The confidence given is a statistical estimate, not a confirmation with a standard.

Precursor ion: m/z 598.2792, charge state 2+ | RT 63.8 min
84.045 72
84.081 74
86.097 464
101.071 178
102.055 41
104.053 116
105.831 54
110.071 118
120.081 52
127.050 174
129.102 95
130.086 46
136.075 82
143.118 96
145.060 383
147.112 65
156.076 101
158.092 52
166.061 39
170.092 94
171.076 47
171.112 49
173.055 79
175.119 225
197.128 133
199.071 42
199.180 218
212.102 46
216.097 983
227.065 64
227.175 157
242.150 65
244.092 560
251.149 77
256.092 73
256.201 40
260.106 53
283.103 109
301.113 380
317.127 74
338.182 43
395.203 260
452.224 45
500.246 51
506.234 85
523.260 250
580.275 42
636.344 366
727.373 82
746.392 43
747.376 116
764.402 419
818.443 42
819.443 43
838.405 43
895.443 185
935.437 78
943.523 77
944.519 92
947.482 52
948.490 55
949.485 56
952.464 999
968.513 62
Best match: [Carbamidomethyl]-DAGMQLQGYR
Chance of being right: 80%
Lower-ranked matches: D[Carbamidomethyl]AGMQLQGYR 10%
Neutral mass: 1194.544 Da
Fragment ions for the leading candidate: Q-NH3 immonium = 84.045; L/I immonium = 86.097; Q immonium = 101.071; M immonium = 104.053; Y immonium = 136.075; a1 = 145.060; y1-NH3 = 158.092; b1 = 173.055; y1 = 175.119; a2 = 216.097; int QL = 242.150; b2 = 244.092; int MQ = 260.106; b3-H2O = 283.103; b3 = 301.113; int GMQ = 317.127; y2 = 338.182; y3 = 395.203; y4-NH3 = 506.234; y4 = 523.260; y5 = 636.344; y6-NH3 = 747.376; y6 = 764.402; y7 = 895.443; y8-NH3 = 935.437; y8 = 952.464

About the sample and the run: The sample under study is from Mus musculus. The sample: genotype: wild type. The peptides result from digestion with trypsin. Setup: Q Exactive Plus, HCD.